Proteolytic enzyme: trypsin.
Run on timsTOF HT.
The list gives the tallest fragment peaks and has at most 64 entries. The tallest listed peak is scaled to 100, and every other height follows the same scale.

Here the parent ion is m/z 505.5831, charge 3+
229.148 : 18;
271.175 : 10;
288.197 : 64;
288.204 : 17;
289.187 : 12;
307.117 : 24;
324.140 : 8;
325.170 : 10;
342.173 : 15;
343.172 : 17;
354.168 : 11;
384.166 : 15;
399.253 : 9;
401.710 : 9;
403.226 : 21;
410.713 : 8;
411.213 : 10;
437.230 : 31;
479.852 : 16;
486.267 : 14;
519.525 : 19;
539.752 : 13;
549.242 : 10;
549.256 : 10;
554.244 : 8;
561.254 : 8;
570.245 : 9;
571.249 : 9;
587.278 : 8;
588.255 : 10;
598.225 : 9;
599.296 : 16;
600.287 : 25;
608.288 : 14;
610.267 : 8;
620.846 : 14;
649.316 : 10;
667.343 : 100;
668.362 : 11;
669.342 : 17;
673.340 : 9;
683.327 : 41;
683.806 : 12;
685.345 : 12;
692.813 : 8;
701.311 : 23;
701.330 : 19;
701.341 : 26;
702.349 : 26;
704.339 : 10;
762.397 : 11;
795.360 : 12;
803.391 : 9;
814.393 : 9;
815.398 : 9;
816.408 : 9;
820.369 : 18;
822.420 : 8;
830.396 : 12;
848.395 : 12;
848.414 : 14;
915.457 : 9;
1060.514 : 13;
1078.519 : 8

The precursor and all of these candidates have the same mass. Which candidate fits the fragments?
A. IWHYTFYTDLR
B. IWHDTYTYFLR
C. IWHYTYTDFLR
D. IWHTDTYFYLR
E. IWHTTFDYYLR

IWHYTFYTDLR, option A.

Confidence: high
Marked peaks: 271.175 [y2-17]; 288.204 [y2]; 325.170 [y5-18(2+)]; 342.173 [b5-18(2+)]; 403.226 [y3]; 437.230 [b3]; 486.267 [y4-18]; 549.242 [int HYTF]; 588.255 [int WHYT]; 599.296 [y9-18(2+)]; 600.287 [b4]; 608.288 [y9(2+)]; 667.343 [y5]; 683.327 [b5-18]; 692.813 [y10-17(2+)]; 701.330 [y10(2+)]; 701.341 [b5]; 814.393 [y6]; 815.398 [y6 iso1]; 816.408 [y6 iso2]; 830.396 [b6-18]; 848.414 [b6]; 915.457 [y7]; 1060.514 [y8-18]; 1078.519 [y8]